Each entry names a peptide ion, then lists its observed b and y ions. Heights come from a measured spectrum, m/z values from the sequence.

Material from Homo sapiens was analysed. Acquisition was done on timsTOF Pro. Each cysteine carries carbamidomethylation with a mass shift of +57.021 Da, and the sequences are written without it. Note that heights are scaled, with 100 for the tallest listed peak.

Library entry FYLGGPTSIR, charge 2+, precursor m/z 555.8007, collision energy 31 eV
(963.526 8) = y9
(800.462 78) = y8
(687.378 100) = y7
(630.357 21) = y6
(573.336 9) = y5
(538.266 11) = b5
(476.283 12) = y4
(424.223 15) = b3
(375.235 16) = y3
(311.139 20) = b2

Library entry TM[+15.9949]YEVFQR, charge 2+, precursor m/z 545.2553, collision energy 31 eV
(841.420 100) = y6
(678.357 20) = y5
(549.314 16) = y4
(541.196 43) = b4
(450.246 11) = y3

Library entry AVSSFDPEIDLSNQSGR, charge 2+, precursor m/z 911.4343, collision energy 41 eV
(1330.623 28) = y12
(1261.595 27) = b12
(1215.596 65) = y11
(1118.544 68) = y10
(989.501 45) = y9
(876.417 51) = y8
(761.390 55) = y7
(648.306 100) = y6
(607.272 61) = b6
(258.145 47) = b3

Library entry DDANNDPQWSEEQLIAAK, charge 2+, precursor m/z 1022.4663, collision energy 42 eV
(1514.749 47) = y13
(1399.722 40) = y12
(1174.610 46) = y10
(1143.434 35) = b10
(1056.402 37) = b9
(988.531 67) = y9
(901.499 84) = y8
(870.322 23) = b8
(772.456 71) = y7
(645.211 100) = b6
(643.414 43) = y6
(530.184 98) = b5
(515.355 44) = y5
(416.141 55) = b4
(402.271 70) = y4
(289.187 84) = y3
(231.061 29) = b2

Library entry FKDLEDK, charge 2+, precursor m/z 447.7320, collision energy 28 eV
(748.351 76) = b6
(747.388 80) = y6
(633.324 69) = b5
(619.293 100) = y5
(504.282 40) = b4
(504.266 66) = y4
(391.198 53) = b3
(391.182 56) = y3
(276.171 45) = b2
(262.140 83) = y2

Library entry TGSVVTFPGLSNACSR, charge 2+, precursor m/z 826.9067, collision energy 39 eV
(1308.636 47) = y12
(1231.632 41) = b13
(1209.568 31) = y11
(1108.520 22) = y10
(961.452 100) = y9
(864.399 25) = y8
(807.378 61) = y7
(789.414 11) = b8
(694.294 55) = y6
(692.361 45) = b7
(607.262 49) = y5
(545.293 32) = b6
(493.219 63) = y4
(444.245 64) = b5
(345.177 42) = b4
(246.108 46) = b3